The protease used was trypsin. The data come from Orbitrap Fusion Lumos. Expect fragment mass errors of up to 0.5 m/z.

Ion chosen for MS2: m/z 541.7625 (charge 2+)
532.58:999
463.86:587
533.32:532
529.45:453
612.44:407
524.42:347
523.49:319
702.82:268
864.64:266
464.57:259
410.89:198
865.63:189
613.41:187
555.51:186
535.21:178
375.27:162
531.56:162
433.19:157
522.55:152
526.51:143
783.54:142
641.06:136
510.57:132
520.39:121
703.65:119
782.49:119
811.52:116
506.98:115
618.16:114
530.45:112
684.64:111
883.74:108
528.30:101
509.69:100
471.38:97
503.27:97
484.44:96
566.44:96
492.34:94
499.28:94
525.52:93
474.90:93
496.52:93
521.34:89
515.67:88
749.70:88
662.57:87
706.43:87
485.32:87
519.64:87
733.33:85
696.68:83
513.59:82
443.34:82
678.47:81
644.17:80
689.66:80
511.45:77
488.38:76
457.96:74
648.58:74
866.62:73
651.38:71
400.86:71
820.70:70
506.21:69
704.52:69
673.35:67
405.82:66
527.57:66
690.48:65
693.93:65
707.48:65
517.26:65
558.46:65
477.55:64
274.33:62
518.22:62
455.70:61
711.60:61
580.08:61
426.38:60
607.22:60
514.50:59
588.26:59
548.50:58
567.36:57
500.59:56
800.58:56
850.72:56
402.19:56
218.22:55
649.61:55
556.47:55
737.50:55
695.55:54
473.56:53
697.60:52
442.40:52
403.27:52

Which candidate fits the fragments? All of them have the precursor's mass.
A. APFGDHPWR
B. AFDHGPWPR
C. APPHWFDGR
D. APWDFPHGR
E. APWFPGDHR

It's B: AFDHGPWPR.

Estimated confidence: very high, 99%
Identified fragments:
ion	m/z
b4	471.38
b5	528.30
precursor-H2O++	532.58
y4	555.51
y4 iso1	556.47
y5	612.44
y5 iso1	613.41
y6	749.70
b7	811.52
y7	864.64
y7 iso1	865.63